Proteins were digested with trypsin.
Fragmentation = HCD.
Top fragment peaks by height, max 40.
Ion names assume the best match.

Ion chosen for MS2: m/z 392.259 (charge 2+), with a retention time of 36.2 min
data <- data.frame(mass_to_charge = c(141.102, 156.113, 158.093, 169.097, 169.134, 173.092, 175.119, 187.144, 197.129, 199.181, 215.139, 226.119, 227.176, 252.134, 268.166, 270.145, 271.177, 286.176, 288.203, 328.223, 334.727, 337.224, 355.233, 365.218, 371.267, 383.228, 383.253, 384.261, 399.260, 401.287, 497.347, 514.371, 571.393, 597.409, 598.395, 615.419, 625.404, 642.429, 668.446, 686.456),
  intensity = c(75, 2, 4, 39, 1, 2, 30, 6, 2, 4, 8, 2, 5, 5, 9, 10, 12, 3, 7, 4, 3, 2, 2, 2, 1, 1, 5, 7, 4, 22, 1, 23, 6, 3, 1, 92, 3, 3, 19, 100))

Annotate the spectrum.
* 686.456 = y6
* 615.419 = y5
* 141.102 = a2
* 169.097 = b2
* 175.119 = y1
* 514.371 = y4
* 401.287 = y3
* 668.446 = y6-H2O
* 271.177 = y2-NH3
* 270.145 = b3
* 268.166 = int. ATI-H2O
* 215.139 = int. TI
* 288.203 = y2
* 384.261 = y3-NH3
* 187.144 = int. TI-CO
* 227.176 = int. II
* 383.253 = p-H2O^2+
* 252.134 = b3-H2O
* 328.223 = int. TII
* 399.260 = int. ATII
* 158.093 = y1-NH3
* 199.181 = int. II-CO
* 286.176 = int. ATI
* 334.727 = y6-H2O^2+
* 597.409 = y5-H2O
* 173.092 = int. AT
* 197.129 = int. TI-H2O
* 365.218 = b4-H2O
* 355.233 = a4
* 598.395 = y5-NH3
* 383.228 = b4
* 497.347 = y4-NH3

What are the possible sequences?
1) PATIILR (firm, 99%)

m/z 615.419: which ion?
The peak at m/z 615.419 is y5: the last 5 residues (TIILR), charge 1+.

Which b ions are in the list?
b2, b3 and b4.

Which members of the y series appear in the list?
y1, y2, y3, y4, y5 and y6.